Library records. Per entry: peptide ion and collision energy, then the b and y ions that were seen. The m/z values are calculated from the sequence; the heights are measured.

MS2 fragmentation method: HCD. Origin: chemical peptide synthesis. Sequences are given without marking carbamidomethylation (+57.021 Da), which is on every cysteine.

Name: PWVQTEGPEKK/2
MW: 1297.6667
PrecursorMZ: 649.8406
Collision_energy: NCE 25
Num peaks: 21
147.113 13 y1+
275.208 24 y2+
284.139 96 b2+
383.208 35 b3+
458.740 1 y8++
501.303 7 y4+
508.275 6 y9++
511.266 16 b4+
558.325 27 y5+
576.788 1 b10++
601.314 36 y10++
612.314 5 b5+
687.367 12 y6+
741.357 13 b6+
788.415 30 y7+
798.378 5 b7+
916.473 46 y8+
1015.542 100 y9+
1024.473 17 b9+
1152.568 9 b10+
1201.621 13 y10+

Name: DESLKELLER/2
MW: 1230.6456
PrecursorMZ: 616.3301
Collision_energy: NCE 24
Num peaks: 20
175.119 22 y1+
245.077 20 b2+
304.162 8 y2+
332.109 29 b3+
394.237 8 y6++
417.246 11 y3+
445.193 7 b4+
450.779 11 y7++
494.295 96 y8++
530.330 18 y4+
558.817 100 y9++
573.288 3 b5+
659.372 55 y5+
702.330 10 b6+
787.467 43 y6+
815.415 5 b7+
900.551 9 y7+
928.499 5 b8+
987.583 14 y8+
1057.541 8 b9+

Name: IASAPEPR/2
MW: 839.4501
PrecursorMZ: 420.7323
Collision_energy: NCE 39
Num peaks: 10
175.119 14 y1+
185.128 24 b2+
249.637 14 y4++
272.172 100 y2+
285.156 1 y5++
401.214 3 y3+
498.267 31 y4+
569.304 7 y5+
656.336 45 y6+
727.373 27 y7+

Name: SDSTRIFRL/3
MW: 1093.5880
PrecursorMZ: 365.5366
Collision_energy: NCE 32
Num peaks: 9
132.102 15 y1+
203.066 16 b2+
288.203 6 y2+
352.732 4 y5++
403.256 13 y6++
435.271 34 y3+
446.772 100 y7++
504.285 53 y8++
548.355 29 y4+

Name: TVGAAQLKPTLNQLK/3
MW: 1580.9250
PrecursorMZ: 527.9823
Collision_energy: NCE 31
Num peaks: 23
147.113 5 y1+
201.123 22 b2+
260.197 4 y2+
388.255 1 y3+
400.219 1 b5+
407.245 2 y7++
433.758 1 b9++
471.293 2 y8++
502.298 3 y4+
527.835 1 y9++
591.864 3 y10++
615.382 1 y5+
627.382 8 y11++
662.901 4 y12++
691.412 100 y13++
716.430 2 y6+
740.946 5 y14++
813.483 33 y7+
866.509 1 b9+
941.578 10 y8+
1054.662 5 y9+
1182.720 1 y10+
1253.758 1 y11+

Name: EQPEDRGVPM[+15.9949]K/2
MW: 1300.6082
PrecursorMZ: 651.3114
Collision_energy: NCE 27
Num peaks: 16
147.113 6 y1+
258.108 36 b2+
294.148 4 y2+
352.200 1 y6++
391.201 66 y3+
409.713 1 y7++
522.761 100 y9++
586.790 13 y10++
599.231 1 b5+
703.392 10 y6+
755.332 1 b6+
812.353 1 b7+
818.419 4 y7+
911.422 60 b8+
1044.514 91 y9+
1155.510 4 b10+

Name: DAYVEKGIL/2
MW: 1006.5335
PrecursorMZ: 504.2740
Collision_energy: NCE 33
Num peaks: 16
132.102 100 y1+
187.071 35 b2+
245.186 16 y2+
302.207 8 y3+
329.710 1 y6++
350.135 30 b3+
411.242 11 y7++
430.302 29 y4+
449.203 7 b4+
559.345 49 y5+
578.246 5 b5+
658.413 45 y6+
706.341 2 b6+
763.362 38 b7+
821.477 17 y7+
876.446 10 b8+